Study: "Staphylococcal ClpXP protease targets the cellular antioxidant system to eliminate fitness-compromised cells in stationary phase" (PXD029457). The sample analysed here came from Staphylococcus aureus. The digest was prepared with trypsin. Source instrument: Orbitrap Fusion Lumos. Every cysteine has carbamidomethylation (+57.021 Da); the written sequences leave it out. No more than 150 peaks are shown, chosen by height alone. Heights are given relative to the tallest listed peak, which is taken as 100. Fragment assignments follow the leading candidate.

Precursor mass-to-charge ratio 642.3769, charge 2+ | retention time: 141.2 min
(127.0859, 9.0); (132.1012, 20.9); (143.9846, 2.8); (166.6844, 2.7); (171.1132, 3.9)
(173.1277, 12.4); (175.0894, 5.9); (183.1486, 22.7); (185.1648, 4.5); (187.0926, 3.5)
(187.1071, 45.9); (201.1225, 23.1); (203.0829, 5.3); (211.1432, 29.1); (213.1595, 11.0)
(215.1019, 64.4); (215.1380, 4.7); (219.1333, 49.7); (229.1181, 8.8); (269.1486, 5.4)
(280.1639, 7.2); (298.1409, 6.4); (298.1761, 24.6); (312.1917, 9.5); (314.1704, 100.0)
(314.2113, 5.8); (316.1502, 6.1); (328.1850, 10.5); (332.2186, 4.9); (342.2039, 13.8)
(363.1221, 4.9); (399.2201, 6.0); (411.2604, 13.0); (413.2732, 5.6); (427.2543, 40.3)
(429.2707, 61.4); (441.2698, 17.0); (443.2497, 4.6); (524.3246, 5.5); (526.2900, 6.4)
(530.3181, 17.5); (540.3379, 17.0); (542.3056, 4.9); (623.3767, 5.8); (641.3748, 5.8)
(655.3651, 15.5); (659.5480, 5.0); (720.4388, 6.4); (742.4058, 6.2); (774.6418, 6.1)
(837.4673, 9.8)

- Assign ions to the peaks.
  132.1012 y1 +L; 219.1333 y2 +S; 332.2186 y3 +L; 429.2707 y4 +P; 530.3181 y5 +T; 215.1019 b2 +DV; 314.1704 b3 +V; 427.2543 b4 +L; 540.3379 b5 +L; 655.3651 b6 +D; 201.1225 y2-18; 411.2604 y4-18; 837.4673 b8-18; 187.1071 a2; 183.1486 internal PL-28; 185.1648 internal VL-28; 211.1432 internal PL; 213.1595 internal VL; 229.1181 internal LD; 280.1639 internal VTP-18; 298.1409 internal DVT-18; 298.1761 internal VTP; 312.1917 internal TPL; 316.1502 internal DVT; 328.1850 internal LDV; 342.2039 internal LLD; 399.2201 internal TPLS; 441.2698 internal VLLD

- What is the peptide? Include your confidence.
  DVVLLDVTPLSL (confidence 0.99)